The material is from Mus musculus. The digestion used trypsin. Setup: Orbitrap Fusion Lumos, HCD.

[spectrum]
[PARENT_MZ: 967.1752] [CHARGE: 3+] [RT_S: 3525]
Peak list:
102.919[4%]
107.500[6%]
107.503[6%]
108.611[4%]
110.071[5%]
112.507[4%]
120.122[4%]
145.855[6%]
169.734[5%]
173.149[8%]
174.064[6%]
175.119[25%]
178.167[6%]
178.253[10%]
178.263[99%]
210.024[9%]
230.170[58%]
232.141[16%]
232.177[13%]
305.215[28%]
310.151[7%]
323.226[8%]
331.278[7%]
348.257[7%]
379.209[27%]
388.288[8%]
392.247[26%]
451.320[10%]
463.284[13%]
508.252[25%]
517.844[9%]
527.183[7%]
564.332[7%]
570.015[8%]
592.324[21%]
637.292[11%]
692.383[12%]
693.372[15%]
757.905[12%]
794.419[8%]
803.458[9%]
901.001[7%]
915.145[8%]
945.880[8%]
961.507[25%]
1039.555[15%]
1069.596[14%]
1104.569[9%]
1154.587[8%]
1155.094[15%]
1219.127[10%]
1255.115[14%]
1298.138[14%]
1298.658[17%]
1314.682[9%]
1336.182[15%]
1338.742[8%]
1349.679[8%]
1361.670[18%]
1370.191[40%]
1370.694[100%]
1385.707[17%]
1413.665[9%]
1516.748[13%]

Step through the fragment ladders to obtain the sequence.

Precursor m/z 967.1752 at 3+ works out to 2898.504 Da neutral mass.

The y-ion series, read from the C-terminus, with a start of 19.018 (water plus a proton):
y1 175.119: +156.101 = R
y2 232.141: +57.022 = G
y3 379.209: +147.068 = F
y4 508.252: +129.043 = E
y5 637.292: +129.040 = E
y6 1069.596: +432.304 = K(+304.21)
y8 1314.682: +245.086 = a gap that could be M + N
y9 1385.707: +71.025 = A
y10 1516.748: +131.041 = M
Final y -> MH+: 1382.76 = an open gap

b ladder from the N-terminus, baseline proton = 1.007:
b1 392.247: +391.240 = S with the terminal +304.21
b2 463.284: +71.037 = A
b3 592.324: +129.040 = E
b4 693.372: +101.048 = T

Across the two ladders, b 693.372 to the complement of y 1516.748: 690.40 = an open gap

What the steps support is [TMTpro]-SAET(690.40 Da)MA(245.086 Da)K[TMTpro]EEFGR; they leave the rest open.

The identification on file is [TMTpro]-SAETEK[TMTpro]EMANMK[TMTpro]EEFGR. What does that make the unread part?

EK[TMTpro]E accounts for the 690.40 gap (calc. 690.387).
NM accounts for the 245.086 gap (calc. 245.083).
Whole peptide: calculated 2898.504 Da, measured 2898.504.

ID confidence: confident
Peak labels: y1 175.119 | y2 232.141 | intact tag 305.215 | y3 379.209 | b1 392.247 | b2 463.284 | y4 508.252 | a3 564.332 | b3 592.324 | y5 637.292 | b7^2 692.383 | b4 693.372 | b8^2 757.905 | precursor-NH3^3 961.507 | y12^2 1039.555 | y6 1069.596 | y14^2 1154.587 | y14^2 iso1 1155.094 | y15^2 1219.127 | y8 1314.682 | y9 1385.707 | y10 1516.748